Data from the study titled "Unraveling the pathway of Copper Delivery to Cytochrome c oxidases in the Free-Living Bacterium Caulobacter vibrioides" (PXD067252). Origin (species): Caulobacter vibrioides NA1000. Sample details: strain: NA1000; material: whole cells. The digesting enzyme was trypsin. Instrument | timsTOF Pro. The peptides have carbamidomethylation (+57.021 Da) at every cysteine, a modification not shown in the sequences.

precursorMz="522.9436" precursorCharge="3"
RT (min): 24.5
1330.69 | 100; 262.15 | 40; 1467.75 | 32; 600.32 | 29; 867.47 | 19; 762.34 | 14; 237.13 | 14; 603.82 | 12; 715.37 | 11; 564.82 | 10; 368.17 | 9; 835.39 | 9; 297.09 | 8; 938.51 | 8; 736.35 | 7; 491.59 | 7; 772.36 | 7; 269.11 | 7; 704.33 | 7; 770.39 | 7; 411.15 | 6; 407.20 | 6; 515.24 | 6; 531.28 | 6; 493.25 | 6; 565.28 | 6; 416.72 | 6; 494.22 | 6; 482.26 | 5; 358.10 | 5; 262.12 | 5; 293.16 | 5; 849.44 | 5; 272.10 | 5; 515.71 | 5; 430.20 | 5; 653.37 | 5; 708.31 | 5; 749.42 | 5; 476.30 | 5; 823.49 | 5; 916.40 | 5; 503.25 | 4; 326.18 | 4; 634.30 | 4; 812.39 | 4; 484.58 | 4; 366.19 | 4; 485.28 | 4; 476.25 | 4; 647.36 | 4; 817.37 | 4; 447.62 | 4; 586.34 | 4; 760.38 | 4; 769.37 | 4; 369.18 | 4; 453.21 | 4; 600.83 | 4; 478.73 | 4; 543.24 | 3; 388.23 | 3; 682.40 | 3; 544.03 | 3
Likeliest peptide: VHMASIGRPLAGDSR - good
Mods: none
Bonds covered: 6 of 14
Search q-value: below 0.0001
Protein's organism: Caulobacter vibrioides
Neutral mass: 1565.809 Da
Residues the ladder does not order: S5-R8, P9-D13, S14-R15
Labelled peaks:
1330.69 | 100 [y13]; 262.15 | 40 [y2]; 1467.75 | 32 [y14]; 600.32 | 29 [y12++]; 867.47 | 19 [?]; 762.34 | 14 [?]; 237.13 | 14 [b2]; 603.82 | 12 [?]; 715.37 | 11 [y7]; 564.82 | 10 [y11++]; 368.17 | 9 [b3]; 835.39 | 9 [?]; 297.09 | 8 [?]; 938.51 | 8 [?]; 736.35 | 7 [?]; 491.59 | 7 [?]; 772.36 | 7 [?]; 269.11 | 7 [internal HM]; 704.33 | 7 [?]; 770.39 | 7 [?]; 411.15 | 6 [?]; 407.20 | 6 [?]; 515.24 | 6 [?]; 531.28 | 6 [?]; 493.25 | 6 [?]; 565.28 | 6 [?]; 416.72 | 6 [?]; 494.22 | 6 [?]; 482.26 | 5 [?]; 358.10 | 5 [?]; 262.12 | 5 [?]; 293.16 | 5 [?]; 849.44 | 5 [?]; 272.10 | 5 [?]; 515.71 | 5 [?]; 430.20 | 5 [?]; 653.37 | 5 [?]; 708.31 | 5 [?]; 749.42 | 5 [?]; 476.30 | 5 [?]; 823.49 | 5 [?]; 916.40 | 5 [?]; 503.25 | 4 [?]; 326.18 | 4 [?]; 634.30 | 4 [?]; 812.39 | 4 [?]; 484.58 | 4 [?]; 366.19 | 4 [?]; 485.28 | 4 [?]; 476.25 | 4 [?]; 647.36 | 4 [?]; 817.37 | 4 [?]; 447.62 | 4 [?]; 586.34 | 4 [?]; 760.38 | 4 [?]; 769.37 | 4 [?]; 369.18 | 4 [?]; 453.21 | 4 [?]; 600.83 | 4 [?]; 478.73 | 4 [?]; 543.24 | 3 [?]; 388.23 | 3 [?]; 682.40 | 3 [?]; 544.03 | 3 [?]